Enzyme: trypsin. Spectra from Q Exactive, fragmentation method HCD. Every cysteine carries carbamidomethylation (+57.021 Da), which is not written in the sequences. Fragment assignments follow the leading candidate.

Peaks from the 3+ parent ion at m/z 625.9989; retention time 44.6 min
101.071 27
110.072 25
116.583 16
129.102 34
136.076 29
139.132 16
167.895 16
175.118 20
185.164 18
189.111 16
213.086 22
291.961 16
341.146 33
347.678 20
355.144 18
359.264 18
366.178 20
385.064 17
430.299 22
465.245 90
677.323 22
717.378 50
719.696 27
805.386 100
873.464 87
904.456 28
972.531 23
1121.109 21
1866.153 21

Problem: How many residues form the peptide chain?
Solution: The peptide is 18 residues long.

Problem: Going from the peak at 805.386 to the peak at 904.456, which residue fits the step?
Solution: Observed 99.070, residue mass 99.068, matched to valine (V).

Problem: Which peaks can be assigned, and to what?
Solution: y3 +LVK (359.264), y4 +A (430.299), y7 +GDD (717.378), y9 +GV (873.464), y10 +V (972.531), b3 +HVE (366.178), b4 +V (465.245), b6 +PD (677.323), b7 +Q (805.386), b8 +V (904.456), y1-18 (129.102), internal PD (213.086), internal PDQ (341.146), immonium Q (101.071), immonium H (110.072)

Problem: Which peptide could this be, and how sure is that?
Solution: HVEVPDQVVGVGDDALVK, 99%

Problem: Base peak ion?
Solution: It is b7 at m/z 805.386: the first 7 residues (HVEVPDQ), charge 1+.

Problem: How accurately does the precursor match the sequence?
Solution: The computed m/z is 625.9985; the error is therefore +0.6 ppm.